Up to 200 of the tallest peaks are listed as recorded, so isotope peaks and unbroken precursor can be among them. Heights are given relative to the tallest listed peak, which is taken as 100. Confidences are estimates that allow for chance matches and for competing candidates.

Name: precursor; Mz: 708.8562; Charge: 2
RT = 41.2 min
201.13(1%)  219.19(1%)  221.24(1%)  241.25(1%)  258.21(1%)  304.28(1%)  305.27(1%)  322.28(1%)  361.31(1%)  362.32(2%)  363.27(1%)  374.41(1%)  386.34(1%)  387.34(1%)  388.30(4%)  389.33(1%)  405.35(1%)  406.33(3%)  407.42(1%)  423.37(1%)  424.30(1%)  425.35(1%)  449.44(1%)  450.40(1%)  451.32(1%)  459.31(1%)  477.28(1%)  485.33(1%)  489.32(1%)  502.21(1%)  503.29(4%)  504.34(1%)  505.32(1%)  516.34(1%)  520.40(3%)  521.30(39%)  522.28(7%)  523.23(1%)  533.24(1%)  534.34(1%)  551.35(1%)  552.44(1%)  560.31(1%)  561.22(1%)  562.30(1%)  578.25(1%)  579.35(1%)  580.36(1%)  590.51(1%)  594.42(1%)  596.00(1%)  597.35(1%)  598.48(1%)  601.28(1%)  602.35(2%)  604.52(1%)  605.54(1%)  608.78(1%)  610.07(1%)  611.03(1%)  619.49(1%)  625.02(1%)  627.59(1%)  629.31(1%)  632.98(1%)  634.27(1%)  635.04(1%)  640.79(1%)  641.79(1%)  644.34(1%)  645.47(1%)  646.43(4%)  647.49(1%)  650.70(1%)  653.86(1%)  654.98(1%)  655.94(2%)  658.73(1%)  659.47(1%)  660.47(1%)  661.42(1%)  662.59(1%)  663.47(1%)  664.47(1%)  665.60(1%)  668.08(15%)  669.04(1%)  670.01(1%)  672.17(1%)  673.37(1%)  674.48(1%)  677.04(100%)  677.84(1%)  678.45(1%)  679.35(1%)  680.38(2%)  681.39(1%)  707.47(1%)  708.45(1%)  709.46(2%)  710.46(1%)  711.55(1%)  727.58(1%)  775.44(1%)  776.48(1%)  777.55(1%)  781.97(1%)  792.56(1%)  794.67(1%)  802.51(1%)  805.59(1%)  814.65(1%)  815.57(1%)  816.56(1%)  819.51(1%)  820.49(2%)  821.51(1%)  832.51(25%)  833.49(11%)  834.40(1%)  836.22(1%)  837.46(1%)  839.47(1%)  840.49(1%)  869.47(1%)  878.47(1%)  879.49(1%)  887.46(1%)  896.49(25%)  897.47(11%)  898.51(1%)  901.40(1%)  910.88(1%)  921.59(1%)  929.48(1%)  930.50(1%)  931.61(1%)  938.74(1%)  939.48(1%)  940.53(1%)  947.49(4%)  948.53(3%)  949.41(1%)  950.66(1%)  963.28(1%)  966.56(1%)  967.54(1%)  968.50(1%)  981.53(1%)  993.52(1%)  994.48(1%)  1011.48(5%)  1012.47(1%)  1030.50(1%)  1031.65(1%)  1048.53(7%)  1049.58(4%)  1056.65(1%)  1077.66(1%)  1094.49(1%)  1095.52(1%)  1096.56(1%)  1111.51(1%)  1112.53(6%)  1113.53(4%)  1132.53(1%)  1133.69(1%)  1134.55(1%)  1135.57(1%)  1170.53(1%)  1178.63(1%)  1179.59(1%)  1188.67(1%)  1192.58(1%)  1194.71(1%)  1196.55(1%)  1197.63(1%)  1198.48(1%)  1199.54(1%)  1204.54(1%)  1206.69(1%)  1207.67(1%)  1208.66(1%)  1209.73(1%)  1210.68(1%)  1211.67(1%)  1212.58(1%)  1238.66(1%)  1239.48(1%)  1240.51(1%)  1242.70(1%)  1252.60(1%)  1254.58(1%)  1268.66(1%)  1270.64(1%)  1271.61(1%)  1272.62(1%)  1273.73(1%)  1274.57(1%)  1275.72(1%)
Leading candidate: [+304.2054]-TN[+0.9840]GEIFQM[+15.9949]R
Estimated probability: 99%
Modified residues: an iTRAQ 8-plex tag on the N-terminus, deamidation on N2 and oxidation on M8
Molecular formula: C53[13C]7H97N16[15N]O20S
Mass error: -3.0 ppm
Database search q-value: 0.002
Neutral mass: 1415.698 Da
Order taken from the database: G3-I5, F6-R9
Peak identities:
521.30 b2
896.49 y7
897.47 y7 isotope
522.28 b2 isotope
1011.48 y8
503.29 b2-H2O
406.33 b1
820.49 b5
1012.47 y8 isotope
821.51 b5 isotope
407.42 b1 isotope

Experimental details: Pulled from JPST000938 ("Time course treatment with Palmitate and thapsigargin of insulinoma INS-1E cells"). This sample is of Rattus rattus origin. Sample conditions: material: INS-1E insulinoma cells; strain: INS-1E. Protein cleavage by trypsin. The fragmentation method was CID, and the measurements were made on LTQ Orbitrap Velos. MS2 resolution: low (0.5 m/z tolerance).